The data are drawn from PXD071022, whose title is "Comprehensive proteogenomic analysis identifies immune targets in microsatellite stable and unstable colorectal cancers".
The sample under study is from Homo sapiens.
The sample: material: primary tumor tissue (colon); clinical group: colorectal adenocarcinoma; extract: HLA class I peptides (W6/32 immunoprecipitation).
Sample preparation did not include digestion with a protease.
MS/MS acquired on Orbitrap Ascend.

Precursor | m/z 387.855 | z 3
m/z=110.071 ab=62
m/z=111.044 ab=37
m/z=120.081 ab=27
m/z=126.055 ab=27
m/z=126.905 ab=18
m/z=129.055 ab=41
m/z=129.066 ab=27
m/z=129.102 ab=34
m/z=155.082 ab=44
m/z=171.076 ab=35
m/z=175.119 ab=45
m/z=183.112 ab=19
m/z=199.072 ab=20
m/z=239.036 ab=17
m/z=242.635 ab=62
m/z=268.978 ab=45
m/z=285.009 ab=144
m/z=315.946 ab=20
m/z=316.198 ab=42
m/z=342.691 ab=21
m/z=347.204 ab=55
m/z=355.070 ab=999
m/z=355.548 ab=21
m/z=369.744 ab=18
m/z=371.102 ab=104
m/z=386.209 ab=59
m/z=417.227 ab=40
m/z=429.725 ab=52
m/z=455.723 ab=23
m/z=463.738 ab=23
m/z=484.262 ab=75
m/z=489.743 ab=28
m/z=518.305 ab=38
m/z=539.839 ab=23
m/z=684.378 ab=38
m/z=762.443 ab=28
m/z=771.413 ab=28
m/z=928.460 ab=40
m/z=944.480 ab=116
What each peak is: 110.07 immonium H, 175.12 y1, 199.07 b2-H2O, 242.64 y4^2, 342.69 y6^2, 347.20 y3, 386.21 y7^2, 429.73 y8^2, 484.26 y4, 684.38 y6, 771.41 y7
Possible peptides:
#1 ESSSSSLHATR, probability 0.99
Elemental formula: C45H76N16O20; Calculated monoisotopic mass: 1160.5422 Da; Intensity explained: 20%; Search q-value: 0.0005; Protein's organism: Homo sapiens; Neutral mass: 1160.543 Da; Order taken from the database: E1-S3, S6-L7, A9-T10